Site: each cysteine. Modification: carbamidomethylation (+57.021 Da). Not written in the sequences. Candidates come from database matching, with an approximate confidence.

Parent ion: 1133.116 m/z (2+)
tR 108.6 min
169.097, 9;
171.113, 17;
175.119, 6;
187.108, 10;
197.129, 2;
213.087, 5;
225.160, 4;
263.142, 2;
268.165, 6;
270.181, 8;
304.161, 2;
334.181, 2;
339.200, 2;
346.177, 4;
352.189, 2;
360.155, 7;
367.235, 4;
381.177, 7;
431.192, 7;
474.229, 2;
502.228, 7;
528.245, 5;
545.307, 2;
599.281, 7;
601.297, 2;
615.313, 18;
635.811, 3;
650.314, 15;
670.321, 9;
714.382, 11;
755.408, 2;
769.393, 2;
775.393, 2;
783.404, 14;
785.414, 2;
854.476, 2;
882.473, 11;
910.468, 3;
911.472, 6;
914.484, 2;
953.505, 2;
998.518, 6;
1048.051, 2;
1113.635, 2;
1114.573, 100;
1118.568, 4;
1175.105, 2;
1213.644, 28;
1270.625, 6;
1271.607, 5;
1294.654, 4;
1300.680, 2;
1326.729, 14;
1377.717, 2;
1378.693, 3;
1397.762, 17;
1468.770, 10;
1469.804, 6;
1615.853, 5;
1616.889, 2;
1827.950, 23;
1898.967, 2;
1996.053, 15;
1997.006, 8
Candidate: AVVPAPDFAALVPLETEQLER [probable]
Elemental formula: C103H165N25O32
Share of listed intensity explained: 67%
Backbone bonds with an ion: 13 of 20
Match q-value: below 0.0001
Observed mass: 2264.217 Da
Fragment ions: 175.12: y1; 304.16: y2; 545.31: y4; 775.39: y6; 1114.57: y9; 1213.64: y10; 1326.73: y11; 1397.76: y12; 1615.85: y14; 1827.95: y16; 914.48: y16(2+); 1898.97: y17; 1996.05: y18; 998.52: y18(2+); 1048.05: y19(2+); 171.11: b2; 270.18: b3; 367.24: b4; 169.10: internal PA; 197.13: internal VP; 213.09: internal PD; 268.17: internal VPA; 360.16: internal PDF; 381.18: internal PAPD; 431.19: internal APDF; 502.23: internal PDFAA; 528.25: internal PAPDF; 599.28: internal PAPDFA; 615.31: internal PDFAAL

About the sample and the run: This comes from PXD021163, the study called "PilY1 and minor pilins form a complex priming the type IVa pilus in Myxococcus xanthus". Organism: Myxococcus xanthus DK 1622. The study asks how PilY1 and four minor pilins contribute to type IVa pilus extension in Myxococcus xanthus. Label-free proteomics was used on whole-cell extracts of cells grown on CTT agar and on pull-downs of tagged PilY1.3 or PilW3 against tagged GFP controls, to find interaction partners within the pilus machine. Sample details: strain: DK1622 derivative. The sample was digested using trypsin. The mass spectrometer used for acquisition was Q Exactive.